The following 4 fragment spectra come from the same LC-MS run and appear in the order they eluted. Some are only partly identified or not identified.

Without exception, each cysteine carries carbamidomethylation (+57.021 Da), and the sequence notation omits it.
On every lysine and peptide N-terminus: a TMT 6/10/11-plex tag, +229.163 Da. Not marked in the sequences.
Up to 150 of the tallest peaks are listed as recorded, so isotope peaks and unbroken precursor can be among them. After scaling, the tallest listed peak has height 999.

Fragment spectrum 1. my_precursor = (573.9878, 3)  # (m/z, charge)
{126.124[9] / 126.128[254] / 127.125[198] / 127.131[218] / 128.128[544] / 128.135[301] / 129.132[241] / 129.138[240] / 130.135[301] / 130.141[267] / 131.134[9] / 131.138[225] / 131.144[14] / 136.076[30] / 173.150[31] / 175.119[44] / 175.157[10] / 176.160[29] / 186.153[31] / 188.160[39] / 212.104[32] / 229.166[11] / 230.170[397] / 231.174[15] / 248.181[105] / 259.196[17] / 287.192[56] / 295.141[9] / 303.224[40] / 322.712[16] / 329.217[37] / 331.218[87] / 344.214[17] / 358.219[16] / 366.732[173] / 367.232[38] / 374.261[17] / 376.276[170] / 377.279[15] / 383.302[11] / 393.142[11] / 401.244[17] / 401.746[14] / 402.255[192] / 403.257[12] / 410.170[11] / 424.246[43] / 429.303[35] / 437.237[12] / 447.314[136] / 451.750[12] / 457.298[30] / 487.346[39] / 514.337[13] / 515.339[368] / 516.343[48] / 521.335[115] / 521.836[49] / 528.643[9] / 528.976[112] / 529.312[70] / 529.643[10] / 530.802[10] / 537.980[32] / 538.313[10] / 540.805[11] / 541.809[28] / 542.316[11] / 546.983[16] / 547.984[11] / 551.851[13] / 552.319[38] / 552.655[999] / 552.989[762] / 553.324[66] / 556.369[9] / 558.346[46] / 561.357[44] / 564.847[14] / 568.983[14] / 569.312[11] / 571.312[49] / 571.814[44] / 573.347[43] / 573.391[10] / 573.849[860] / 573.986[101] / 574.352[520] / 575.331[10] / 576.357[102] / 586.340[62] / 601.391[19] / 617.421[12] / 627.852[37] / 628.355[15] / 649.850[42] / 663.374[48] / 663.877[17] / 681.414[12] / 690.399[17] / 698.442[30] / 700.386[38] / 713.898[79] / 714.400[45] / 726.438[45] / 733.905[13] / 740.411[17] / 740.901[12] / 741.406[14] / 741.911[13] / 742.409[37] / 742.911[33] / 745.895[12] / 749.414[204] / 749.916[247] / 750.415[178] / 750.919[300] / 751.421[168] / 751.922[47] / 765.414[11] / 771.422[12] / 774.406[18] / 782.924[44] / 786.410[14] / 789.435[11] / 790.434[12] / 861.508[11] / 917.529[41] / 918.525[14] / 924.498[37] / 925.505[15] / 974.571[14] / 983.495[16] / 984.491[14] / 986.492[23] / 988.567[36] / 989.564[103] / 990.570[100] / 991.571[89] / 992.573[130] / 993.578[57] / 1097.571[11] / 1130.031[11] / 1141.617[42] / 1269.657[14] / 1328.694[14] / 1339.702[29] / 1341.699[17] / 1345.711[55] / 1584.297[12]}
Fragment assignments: 126.124 (tag reporter) | 126.128 (tag reporter) | 127.125 (tag reporter) | 127.131 (tag reporter) | 128.128 (tag reporter) | 128.135 (tag reporter) | 129.132 (tag reporter) | 129.138 (tag reporter) | 130.135 (tag reporter) | 130.141 (tag reporter) | 131.134 (tag reporter) | 131.138 (tag reporter) | 131.144 (tag reporter) | 230.170 (cleaved tag) | 231.174 (cleaved tag 13C) | 303.224 (a1) | 331.218 (b1) | 358.219 (y4-NH3++) | 366.732 (y4++) | 367.232 (y4++ 13C) | 374.261 (a2) | 376.276 (y1) | 377.279 (y1 13C) | 402.255 (b2) | 403.257 (b2 13C) | 424.246 (y5++) | 429.303 (y2-H2O) | 447.314 (y2) | 487.346 (a3) | 515.339 (b3) | 516.343 (b3 13C) | 552.655 (parent-CH4SO+++) | 552.989 (parent-CH4SO+++ 13C) | 553.324 (parent-CH4SO+++ 13C2) | 558.346 (y3-H2O) | 573.986 (parent+++) | 576.357 (y3) | 698.442 (a5) | 726.438 (b5) | 924.498 (b7-CH4SO) | 925.505 (b7-CH4SO 13C) | 1141.617 (y8-CH4SO)
Sequences that fit:
1) TALPNM[Oxidation]DREAK (98%)
Error: +1.4 ppm
Cleavages seen: 9 of 10
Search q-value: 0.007
Probably co-isolated: GGIEGGAK, charge 2, m/z 573.85; its peaks: 344.214 (b2) | 457.298 (b3) | 561.357 (y4) | 586.340 (b4) | 690.399 (y5) | 700.386 (b6) | 771.422 (b7)

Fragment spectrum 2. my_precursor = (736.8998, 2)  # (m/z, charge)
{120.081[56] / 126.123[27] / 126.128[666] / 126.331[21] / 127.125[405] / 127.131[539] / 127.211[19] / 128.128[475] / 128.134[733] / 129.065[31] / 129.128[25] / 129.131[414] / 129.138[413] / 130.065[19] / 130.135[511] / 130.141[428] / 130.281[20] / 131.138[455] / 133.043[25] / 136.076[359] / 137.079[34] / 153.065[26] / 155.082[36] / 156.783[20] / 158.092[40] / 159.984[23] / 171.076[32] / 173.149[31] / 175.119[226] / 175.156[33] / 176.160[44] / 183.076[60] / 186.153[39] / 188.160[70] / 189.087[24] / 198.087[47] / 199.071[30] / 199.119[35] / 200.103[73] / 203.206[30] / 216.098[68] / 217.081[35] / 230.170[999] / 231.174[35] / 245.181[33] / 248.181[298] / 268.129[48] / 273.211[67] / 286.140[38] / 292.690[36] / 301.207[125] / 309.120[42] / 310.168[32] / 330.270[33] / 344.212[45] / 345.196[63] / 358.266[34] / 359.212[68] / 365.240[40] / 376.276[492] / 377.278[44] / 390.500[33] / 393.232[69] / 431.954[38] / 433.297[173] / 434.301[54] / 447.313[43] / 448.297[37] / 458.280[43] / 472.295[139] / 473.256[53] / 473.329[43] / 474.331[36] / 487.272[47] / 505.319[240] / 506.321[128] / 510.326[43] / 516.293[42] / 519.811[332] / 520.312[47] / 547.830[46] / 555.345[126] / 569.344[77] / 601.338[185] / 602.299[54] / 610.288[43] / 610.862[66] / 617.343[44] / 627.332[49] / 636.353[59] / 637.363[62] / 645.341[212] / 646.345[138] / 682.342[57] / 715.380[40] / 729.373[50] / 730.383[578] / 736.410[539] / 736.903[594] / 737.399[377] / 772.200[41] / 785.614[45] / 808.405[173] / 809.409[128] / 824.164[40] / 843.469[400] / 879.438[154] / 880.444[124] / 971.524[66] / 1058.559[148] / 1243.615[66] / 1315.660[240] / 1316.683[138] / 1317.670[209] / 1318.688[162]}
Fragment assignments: -
Sequences that fit: not identified

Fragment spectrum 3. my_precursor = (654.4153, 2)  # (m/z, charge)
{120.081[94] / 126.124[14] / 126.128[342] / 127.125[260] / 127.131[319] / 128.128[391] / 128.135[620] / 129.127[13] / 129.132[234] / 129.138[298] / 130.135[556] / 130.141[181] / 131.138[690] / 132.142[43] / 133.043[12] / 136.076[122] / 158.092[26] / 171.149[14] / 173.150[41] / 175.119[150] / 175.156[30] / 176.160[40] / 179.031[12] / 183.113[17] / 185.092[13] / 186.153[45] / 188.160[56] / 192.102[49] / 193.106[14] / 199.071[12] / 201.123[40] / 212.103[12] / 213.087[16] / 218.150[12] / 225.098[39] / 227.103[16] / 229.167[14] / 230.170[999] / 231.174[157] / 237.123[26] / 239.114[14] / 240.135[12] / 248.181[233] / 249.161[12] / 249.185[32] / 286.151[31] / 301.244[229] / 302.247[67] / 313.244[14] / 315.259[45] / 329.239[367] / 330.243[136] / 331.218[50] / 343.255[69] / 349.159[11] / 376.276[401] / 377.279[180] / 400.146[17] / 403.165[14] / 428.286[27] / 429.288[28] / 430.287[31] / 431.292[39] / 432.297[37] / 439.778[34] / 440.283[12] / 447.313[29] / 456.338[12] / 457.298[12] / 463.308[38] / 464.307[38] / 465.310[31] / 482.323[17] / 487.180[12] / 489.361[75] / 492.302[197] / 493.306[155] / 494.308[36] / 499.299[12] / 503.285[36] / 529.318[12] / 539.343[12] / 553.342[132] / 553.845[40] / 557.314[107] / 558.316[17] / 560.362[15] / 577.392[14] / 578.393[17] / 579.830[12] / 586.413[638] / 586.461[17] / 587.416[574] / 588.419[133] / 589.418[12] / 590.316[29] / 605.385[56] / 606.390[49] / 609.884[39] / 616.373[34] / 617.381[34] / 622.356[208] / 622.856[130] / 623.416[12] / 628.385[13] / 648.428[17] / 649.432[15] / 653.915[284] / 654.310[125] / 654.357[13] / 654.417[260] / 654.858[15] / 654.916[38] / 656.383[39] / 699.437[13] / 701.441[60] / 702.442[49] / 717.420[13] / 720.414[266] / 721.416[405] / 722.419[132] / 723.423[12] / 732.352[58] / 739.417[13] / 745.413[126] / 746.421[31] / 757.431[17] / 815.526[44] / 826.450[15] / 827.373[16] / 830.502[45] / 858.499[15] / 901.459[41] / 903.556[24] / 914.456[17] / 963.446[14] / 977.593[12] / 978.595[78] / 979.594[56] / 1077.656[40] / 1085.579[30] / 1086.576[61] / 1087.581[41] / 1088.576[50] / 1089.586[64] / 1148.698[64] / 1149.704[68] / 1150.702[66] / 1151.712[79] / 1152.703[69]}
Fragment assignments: -
Sequences that fit: not identified
Several fragments fit a peptide of similar m/z: VYIDPLK, charge 2, m/z 653.41; its peaks: 376.276 (y1) | 489.361 (y2) | 492.302 (b2) | 586.413 (y3) | 605.385 (b3) | 701.441 (y4) | 720.414 (b4) | 977.593 (y6)

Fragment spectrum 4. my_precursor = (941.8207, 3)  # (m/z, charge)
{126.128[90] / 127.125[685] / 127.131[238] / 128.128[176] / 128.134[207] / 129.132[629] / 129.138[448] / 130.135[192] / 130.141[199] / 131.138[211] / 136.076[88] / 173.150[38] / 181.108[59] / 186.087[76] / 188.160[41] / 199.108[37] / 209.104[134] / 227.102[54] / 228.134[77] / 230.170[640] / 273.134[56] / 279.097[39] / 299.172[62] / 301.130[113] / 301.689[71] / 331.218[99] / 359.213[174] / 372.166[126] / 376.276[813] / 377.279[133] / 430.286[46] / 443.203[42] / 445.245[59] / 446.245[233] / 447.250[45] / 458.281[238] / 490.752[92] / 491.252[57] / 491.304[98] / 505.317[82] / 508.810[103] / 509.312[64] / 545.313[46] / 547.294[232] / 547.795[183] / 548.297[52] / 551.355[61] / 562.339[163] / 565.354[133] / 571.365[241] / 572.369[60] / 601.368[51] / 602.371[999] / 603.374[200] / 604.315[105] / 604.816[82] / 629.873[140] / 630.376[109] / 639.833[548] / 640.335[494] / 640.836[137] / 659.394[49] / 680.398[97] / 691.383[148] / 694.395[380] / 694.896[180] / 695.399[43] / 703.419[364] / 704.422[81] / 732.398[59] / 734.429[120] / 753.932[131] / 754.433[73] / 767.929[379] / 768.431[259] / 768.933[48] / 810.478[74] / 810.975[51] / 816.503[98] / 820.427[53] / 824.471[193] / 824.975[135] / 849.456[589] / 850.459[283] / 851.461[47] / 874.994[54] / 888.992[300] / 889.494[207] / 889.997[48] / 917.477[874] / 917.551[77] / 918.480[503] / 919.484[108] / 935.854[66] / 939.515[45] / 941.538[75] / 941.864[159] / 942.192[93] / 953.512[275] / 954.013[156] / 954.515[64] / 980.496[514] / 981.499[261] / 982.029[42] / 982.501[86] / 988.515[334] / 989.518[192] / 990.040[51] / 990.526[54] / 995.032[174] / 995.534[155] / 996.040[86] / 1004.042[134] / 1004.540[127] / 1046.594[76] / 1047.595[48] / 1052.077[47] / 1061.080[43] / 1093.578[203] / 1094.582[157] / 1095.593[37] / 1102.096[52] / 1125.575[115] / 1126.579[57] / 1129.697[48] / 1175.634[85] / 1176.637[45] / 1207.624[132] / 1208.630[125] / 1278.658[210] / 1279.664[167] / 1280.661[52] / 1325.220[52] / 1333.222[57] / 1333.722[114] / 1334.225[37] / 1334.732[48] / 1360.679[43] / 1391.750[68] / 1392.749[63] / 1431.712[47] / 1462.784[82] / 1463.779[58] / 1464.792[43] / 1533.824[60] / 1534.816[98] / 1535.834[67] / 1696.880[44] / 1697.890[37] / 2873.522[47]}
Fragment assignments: -
Sequences that fit: none found

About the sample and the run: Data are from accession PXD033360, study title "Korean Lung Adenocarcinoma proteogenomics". The sample is from Homo sapiens. The proteins had been digested by trypsin. Spectra were recorded on Q Exactive using HCD fragmentation.